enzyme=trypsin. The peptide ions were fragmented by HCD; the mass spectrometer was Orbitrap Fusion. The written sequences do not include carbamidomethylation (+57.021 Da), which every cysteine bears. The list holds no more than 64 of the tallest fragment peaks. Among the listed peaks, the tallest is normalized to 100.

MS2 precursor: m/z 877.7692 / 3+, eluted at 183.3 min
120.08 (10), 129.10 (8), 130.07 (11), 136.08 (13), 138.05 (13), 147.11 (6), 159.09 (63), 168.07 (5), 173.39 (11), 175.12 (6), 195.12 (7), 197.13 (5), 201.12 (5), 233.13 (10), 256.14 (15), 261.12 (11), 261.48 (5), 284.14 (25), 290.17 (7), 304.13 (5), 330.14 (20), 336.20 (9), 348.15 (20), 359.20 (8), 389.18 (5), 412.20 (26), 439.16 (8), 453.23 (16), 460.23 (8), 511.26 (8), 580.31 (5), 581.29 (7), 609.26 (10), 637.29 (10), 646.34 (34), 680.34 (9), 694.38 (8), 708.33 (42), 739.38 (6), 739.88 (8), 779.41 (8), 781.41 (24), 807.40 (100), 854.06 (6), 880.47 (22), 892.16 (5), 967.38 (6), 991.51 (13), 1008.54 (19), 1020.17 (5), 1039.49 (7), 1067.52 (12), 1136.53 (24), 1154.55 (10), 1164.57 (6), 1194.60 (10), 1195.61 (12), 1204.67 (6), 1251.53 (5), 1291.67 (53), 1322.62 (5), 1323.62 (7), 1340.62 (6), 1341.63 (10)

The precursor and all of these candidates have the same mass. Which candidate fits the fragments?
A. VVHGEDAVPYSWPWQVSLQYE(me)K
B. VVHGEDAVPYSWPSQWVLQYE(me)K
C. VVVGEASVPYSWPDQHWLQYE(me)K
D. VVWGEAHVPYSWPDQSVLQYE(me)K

The answer is A. Matched b and y ions by option: 18 for A, 16 for B, 5 for C and 7 for D.

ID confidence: 0.90
Explained peaks:
* 807.40 = b8
* 159.09 = immonium W
* 1291.67 = y10
* 708.33 = b7
* 646.34 = y10(2+)
* 412.20 = PWQ internal
* 284.14 = WP internal
* 781.41 = y6
* 1136.53 = b11-18
* 880.47 = y7
* 348.15 = PYS internal
* 330.14 = PYS-18 internal
* 1008.54 = y8
* 453.23 = y3
* 256.14 = WP-28 internal
* 136.08 = immonium Y
* 991.51 = y8-17
* 1067.52 = b10
* 261.12 = PY internal
* 233.13 = PY-28 internal
* 1154.55 = b11
* 637.29 = b6
* 336.20 = b3
* 680.34 = a7
* 779.41 = a8
* 694.38 = y5
* 739.88 = y11(2+)+i
* 511.26 = PWQV internal
* 439.16 = HGED internal
* 129.10 = y1-18
* 290.17 = y2
* 581.29 = y4
* 1323.62 = b12-18+i
* 739.38 = y11(2+)
* 147.11 = y1
* 1340.62 = b12
* 201.12 = SL internal
* 1322.62 = b12-18
* 197.13 = VP internal